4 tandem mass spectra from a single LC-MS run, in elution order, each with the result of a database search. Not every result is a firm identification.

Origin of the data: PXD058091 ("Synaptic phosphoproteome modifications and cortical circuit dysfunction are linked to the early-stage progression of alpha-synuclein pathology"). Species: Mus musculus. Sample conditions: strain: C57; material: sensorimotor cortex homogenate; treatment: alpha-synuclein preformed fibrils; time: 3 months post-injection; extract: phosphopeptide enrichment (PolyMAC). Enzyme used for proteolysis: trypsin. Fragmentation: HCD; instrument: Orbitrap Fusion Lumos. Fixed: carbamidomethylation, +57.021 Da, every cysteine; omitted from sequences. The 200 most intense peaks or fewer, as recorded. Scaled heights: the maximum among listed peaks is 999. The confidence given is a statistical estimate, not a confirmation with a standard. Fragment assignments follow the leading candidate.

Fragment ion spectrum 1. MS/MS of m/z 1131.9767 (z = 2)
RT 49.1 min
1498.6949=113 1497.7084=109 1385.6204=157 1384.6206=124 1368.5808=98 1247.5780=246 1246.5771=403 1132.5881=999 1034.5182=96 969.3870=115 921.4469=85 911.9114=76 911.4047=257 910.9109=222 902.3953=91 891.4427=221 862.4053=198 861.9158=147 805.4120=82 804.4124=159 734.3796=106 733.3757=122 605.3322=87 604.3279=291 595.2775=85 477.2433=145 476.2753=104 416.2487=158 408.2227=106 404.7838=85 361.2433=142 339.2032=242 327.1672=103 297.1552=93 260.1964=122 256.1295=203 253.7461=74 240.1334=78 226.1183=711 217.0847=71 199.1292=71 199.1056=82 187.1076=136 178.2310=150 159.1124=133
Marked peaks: 260.1964: y2+ +IK | 361.2433: y3+ +T | 476.2753: y4+ +D | 604.3279: y6+ +GA | 733.3757: y7+ +E | 804.4124: y8+ +A | 891.4427: y9+ +S | 1246.5771: y12+ +PEE | 187.1076: b2+ +SV | 910.9109: y17-H3PO4++ | 256.1295: b3-H2O+ | 327.1672: b4-H2O+ | 159.1124: a2+ | 226.1183: PQ internal | 297.1552: APQ internal | 339.2032: PQI internal | 605.3322: y6+ isotope | 734.3796: y7+ isotope | 805.4120: y8+ isotope | 911.4047: y17-H3PO4++ isotope | 911.9114: y17-H3PO4++ 2nd isotope | 1247.5780: y12+ isotope
Candidates, best first:
1) SVSAPQIS[Phospho]S[Phospho]PEESAEGADTIK | 0.40
2) SVS[Phospho]APQISS[Phospho]PEESAEGADTIK | 0.40
3) SVS[Phospho]APQIS[Phospho]SPEESAEGADTIK | 0.15
Precursor neutral mass: 2261.939 Da

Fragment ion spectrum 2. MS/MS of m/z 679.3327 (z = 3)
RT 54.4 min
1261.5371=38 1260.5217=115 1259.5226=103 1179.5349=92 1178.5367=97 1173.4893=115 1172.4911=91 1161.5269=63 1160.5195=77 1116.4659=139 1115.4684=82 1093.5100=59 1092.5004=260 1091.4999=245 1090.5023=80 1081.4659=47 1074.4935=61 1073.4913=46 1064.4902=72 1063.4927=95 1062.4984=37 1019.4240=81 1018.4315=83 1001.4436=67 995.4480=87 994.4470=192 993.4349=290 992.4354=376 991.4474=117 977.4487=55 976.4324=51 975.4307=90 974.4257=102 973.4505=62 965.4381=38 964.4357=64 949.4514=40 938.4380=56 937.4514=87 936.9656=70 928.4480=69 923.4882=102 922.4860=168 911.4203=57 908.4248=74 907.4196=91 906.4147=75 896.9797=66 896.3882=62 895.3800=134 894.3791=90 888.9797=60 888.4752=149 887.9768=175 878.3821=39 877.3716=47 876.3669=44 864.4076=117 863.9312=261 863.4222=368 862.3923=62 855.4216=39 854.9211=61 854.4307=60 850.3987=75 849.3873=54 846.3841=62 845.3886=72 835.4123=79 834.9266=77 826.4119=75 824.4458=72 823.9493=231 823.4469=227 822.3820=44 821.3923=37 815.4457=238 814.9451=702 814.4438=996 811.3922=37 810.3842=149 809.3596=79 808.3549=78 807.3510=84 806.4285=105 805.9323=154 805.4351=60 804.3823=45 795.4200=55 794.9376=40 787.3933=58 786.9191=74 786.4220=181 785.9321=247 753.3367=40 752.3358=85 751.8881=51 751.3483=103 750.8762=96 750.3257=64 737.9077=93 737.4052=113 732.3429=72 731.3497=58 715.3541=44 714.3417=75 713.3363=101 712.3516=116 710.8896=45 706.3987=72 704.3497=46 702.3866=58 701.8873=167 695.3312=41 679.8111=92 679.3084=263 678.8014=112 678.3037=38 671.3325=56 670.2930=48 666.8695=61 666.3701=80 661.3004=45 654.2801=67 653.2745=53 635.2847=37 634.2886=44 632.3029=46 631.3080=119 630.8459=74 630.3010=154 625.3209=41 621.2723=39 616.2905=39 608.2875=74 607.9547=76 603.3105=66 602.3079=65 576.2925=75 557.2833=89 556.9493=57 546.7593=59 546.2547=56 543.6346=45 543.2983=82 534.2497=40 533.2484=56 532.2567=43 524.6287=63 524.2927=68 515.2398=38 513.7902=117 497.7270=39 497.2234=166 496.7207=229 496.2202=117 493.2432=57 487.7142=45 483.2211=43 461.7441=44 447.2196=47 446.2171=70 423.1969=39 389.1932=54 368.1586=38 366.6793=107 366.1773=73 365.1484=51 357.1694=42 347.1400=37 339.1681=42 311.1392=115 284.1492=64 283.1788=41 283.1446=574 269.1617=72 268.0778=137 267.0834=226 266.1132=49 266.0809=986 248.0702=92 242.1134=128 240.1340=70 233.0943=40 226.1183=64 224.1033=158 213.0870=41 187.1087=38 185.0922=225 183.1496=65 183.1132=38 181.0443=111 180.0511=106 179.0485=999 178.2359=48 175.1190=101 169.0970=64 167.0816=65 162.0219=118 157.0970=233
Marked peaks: 175.1190: y1+ +R | 625.3209: y5+ | 712.3516: y6+ +S | 922.4860: y8+ +PL | 461.7441: y8++ | 715.3541: y12++ | 750.8762: y13++ +A | 834.9266: y15++ +PA | 556.9493: y15+++ | 936.9656: y17++ +FG | 311.1392: b2+ +YF | 368.1586: b3+ +G | 630.8459: y11-H3PO4++ | 666.3701: y12-H3PO4++ | 701.8873: y13-H3PO4++ | 737.4052: y14-H3PO4++ | 785.9321: y15-H3PO4++ | 826.4119: y15-NH3++ | 814.4438: y16-H3PO4++ | 854.4307: y16-H2O++ | 854.9211: y16-NH3++ | 887.9768: y17-H3PO4++ | 928.4480: y17-NH3++ | 283.1446: a2+ | 226.1183: GPA internal | 240.1340: PAA internal | 284.1492: a2+ isotope | 557.2833: y15+++ isotope | 666.8695: y12-H3PO4++ isotope | 702.3866: y13-H3PO4++ isotope | 737.9077: y14-H3PO4++ isotope | 814.9451: y16-H3PO4++ isotope | 815.4457: y16-H3PO4++ 2nd isotope | 855.4216: y16-NH3++ isotope | 888.4752: y17-H3PO4++ isotope | 888.9797: y17-H3PO4++ 2nd isotope | 923.4882: y8+ isotope
Candidates, best first:
1) YFGPAAALRS[Phospho]PLSNHAQR | 0.99
Mods: phosphorylation on S10
Cleavages seen: 9 of 17
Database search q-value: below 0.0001
Precursor neutral mass: 2034.976 Da
Order taken from the database: P4-A5, A7-S10, P11-L12, N14-Q17

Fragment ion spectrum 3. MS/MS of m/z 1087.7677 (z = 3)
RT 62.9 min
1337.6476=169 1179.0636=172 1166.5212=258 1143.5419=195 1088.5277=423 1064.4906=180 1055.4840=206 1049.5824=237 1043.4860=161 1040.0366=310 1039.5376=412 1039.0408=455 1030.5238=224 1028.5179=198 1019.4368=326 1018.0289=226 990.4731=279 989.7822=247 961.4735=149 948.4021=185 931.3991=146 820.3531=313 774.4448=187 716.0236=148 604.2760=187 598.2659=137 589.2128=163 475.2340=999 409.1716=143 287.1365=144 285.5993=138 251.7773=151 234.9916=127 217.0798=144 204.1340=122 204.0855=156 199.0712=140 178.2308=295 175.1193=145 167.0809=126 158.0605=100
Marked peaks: 475.2340: y4+ | 604.2760: y5+ +E | 820.3531: y7+ +SE | 948.4021: y8+ +Q | 1019.4368: y9+ +A | 1166.5212: y10+ +F | 931.3991: y8-NH3+ | 287.1365: GTQ internal
Candidates, best first:
1) EGTQQAS[Phospho]EGYFSQSQEEEFAQSEEPCAK | 0.15
2) EGT[Phospho]QQASEGYFSQSQEEEFAQSEEPCAK | 0.15
3) EGTQQASEGYFS[Phospho]QSQEEEFAQSEEPCAK | 0.10
4) EGTQQASEGYFSQS[Phospho]QEEEFAQSEEPCAK | 0.10
Precursor neutral mass: 3260.281 Da

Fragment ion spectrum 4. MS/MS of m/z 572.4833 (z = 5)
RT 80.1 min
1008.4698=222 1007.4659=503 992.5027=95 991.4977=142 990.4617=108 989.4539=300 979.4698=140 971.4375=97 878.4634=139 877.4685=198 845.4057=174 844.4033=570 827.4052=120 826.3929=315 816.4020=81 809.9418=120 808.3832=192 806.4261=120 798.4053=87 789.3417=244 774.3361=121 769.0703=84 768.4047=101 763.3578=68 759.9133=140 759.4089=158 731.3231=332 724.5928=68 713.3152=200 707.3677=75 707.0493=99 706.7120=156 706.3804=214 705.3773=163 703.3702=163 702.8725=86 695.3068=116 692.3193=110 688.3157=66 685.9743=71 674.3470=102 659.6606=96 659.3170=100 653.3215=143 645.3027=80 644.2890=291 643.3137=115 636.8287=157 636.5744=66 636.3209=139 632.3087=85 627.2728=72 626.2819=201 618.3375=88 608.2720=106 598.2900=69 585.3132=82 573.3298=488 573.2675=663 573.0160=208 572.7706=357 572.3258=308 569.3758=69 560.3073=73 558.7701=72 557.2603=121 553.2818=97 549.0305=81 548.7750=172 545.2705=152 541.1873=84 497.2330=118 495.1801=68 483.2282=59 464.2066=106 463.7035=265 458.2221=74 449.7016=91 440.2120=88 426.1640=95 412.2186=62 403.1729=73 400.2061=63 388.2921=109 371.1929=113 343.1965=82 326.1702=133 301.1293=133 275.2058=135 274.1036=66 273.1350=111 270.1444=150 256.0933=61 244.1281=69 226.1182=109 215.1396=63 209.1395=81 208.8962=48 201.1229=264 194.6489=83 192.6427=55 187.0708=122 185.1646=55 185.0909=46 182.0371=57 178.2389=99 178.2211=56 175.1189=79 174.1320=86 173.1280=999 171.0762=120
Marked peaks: 275.2058: y2+ +KK | 388.2921: y3+ +I | 194.6489: y3++ | 618.3375: y5+ +DD | 705.3773: y6+ +S | 806.4261: y7+ +T | 877.4685: y8+ +A | 991.4977: y9+ +N | 560.3073: y10++ +K | 412.2186: y11+++ +D | 674.3470: y12++ +L | 702.8725: y13++ +G | 759.4089: y14++ +L | 585.3132: y16+++ +HV | 706.3804: y19+++ +SLY | 768.4047: y21+++ +GE | 201.1229: b2+ +SL | 270.1444: b3-H3PO4+ | 371.1929: b4-H3PO4+ | 458.2221: b5-H3PO4+ | 644.2890: b7-H3PO4+ | 731.3231: b8-H3PO4+ | 844.4033: b9-H3PO4+ | 1007.4659: b10-H3PO4+ | 707.3677: b14-H3PO4++ | 173.1280: a2+ | 187.0708: GE internal | 244.1281: DK internal | 256.0933: SGE-H2O internal | 273.1350: YH-CO internal | 274.1036: SGE internal | 301.1293: YH internal | 174.1320: a2+ isotope | 706.7120: y19+++ isotope | 707.0493: y19+++ 2nd isotope | 759.9133: y14++ isotope | 845.4057: b9-H3PO4+ isotope | 992.5027: y9+ isotope | 1008.4698: b10-H3PO4+ isotope
Candidates, best first:
1) SLS[Phospho]TSGESLYHVLGLDKNATSDDIKK | 0.35
2) SLSTSGES[Phospho]LYHVLGLDKNATSDDIKK | 0.30
3) SLSTS[Phospho]GESLYHVLGLDKNATSDDIKK | 0.15
4) SLST[Phospho]SGESLYHVLGLDKNATSDDIKK | 0.10
Precursor neutral mass: 2857.380 Da